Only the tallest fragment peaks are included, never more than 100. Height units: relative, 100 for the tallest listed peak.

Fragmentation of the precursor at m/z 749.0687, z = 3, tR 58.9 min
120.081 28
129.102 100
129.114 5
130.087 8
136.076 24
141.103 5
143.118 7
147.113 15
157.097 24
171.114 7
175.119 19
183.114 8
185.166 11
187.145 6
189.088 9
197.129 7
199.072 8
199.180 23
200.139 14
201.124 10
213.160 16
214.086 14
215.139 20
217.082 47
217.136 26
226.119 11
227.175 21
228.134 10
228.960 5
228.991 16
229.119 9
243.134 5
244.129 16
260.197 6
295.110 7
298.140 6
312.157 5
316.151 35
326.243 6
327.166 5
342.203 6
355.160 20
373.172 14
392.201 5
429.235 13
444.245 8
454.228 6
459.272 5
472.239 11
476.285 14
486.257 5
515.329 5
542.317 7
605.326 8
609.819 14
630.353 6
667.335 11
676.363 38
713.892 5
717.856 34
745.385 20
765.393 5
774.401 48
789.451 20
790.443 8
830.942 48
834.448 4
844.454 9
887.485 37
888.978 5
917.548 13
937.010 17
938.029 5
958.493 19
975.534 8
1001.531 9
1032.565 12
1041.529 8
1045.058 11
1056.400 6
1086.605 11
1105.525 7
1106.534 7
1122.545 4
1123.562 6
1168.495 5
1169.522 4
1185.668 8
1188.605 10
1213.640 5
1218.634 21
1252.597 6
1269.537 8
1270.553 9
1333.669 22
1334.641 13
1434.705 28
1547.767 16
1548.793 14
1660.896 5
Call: GVSEVIILTDGEDKIAETTVR (0.99)
Mods: none
Error: -0.3 ppm
Share of listed intensity explained: 67%
Bonds covered: 16 of 20
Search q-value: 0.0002
Order not shown by the fragments: G1-V2, G11-E12, T18-V20
Ions assigned: {"a2": 129.102, "y14^2": 774.401, "y15^2": 830.942, "int SE": 217.082, "y6": 676.363, "y16^2": 887.485, "int VSE": 316.151, "y13^2": 717.856, "y13": 1434.705, "b2": 157.097, "int II-28": 199.180, "y12": 1333.669, "int II": 227.175, "y11": 1218.634, "y7": 789.451, "b4-18": 355.160, "int LT": 215.139, "y1": 175.119, "y17^2": 937.010, "b3": 244.129, "int VI": 213.160, "b4": 373.172, "y4": 476.285, "y11^2": 609.819, "y8": 917.548, "int SEVI": 429.235, "y9": 1032.565, "y12^2": 667.335, "y19^2": 1045.058, "b3-18": 226.119, "int VI-28": 185.166, "b5": 472.239, "int TV": 201.124, "int EV": 229.119, "y18^2": 1001.531, "int SE-28": 189.088, "a5": 444.245, "y5": 605.326, "int TV-18": 183.114, "int SE-18": 199.072, "int LT-18": 197.129, "int VSE-18": 298.140, "int VII": 326.243, "int LT-28": 187.145, "b5-18": 454.228, "int EVI": 342.203, "imm R": 129.114, "y15": 1660.896, "b12": 1213.640, "y14-18^2": 765.393, "y8^2": 459.272, "int EDKI": 486.257}

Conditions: Recorded for this sample: organism: Metallosphaera javensis and Candidatus Micrarchaeota ARM-1; material: whole cells; treatment: co-culture with symbiont ARM-1. Proteins were cut into peptides with trypsin. Instrument used: Orbitrap Exploris 480. Fragmentation used: HCD.